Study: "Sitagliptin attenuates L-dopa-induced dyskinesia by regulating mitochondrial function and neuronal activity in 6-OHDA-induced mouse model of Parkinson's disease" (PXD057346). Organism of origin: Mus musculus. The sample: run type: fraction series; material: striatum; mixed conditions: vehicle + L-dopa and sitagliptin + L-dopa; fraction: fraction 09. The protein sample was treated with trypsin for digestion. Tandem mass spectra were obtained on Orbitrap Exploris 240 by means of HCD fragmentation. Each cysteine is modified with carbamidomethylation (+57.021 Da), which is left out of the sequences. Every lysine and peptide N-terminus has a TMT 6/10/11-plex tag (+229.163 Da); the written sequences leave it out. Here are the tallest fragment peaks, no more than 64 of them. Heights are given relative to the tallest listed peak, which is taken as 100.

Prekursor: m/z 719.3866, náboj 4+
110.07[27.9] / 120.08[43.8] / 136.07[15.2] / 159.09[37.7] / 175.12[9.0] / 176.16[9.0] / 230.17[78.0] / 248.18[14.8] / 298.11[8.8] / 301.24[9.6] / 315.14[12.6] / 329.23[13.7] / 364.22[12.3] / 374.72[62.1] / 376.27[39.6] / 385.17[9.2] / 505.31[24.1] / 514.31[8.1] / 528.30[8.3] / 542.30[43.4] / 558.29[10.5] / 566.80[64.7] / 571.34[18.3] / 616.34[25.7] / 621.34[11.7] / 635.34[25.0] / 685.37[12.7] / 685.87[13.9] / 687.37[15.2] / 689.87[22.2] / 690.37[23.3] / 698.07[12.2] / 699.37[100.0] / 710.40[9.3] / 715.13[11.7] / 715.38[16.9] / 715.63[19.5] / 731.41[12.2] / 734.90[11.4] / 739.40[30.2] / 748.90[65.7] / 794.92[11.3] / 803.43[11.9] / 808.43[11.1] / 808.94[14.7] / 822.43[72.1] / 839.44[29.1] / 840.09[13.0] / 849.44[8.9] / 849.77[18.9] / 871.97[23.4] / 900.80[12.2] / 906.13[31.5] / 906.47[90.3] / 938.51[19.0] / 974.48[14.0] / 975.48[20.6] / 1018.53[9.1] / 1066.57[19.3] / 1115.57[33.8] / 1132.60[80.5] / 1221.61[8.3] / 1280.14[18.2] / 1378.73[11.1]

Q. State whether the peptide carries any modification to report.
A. None to report.

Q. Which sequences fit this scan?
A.
1) VGQGREVQWQVFVPSAESREK (99%)

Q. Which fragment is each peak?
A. 120.08 imm(F), 159.09 imm(W), 230.17 tag ion, 301.24 a1, 315.14 int. QW, 329.23 b1, 364.22 b5++, 374.72 y4++, 376.27 y1, 385.17 int. PSAE, 505.31 y2, 514.31 b3, 542.30 b8++, 558.29 y8-NH3++, 566.80 y8++, 616.34 y9++, 635.34 b9++, 689.87 y10++, 690.37 y10++ isotope, 699.37 b10++, 710.40 b5-NH3, 715.13 precursor-NH3++++, 715.38 precursor-NH3++++ isotope, 715.63 precursor-NH3++++ 2nd isotope, 731.41 y4-NH3, 739.40 y11++, 748.90 b11++, 794.92 y12-NH3++, 803.43 y12++, 822.43 b12++, 839.44 b6-NH3, 849.44 y20+++, 849.77 y20+++ isotope, 871.97 b13++, 938.51 b7-NH3, 1018.53 y7-NH3, 1066.57 b8-NH3, 1115.57 y8-NH3, 1132.60 y8, 1378.73 y10

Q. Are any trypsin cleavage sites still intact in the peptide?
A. Yes, 2; the enzyme did not cut after R5 and R19.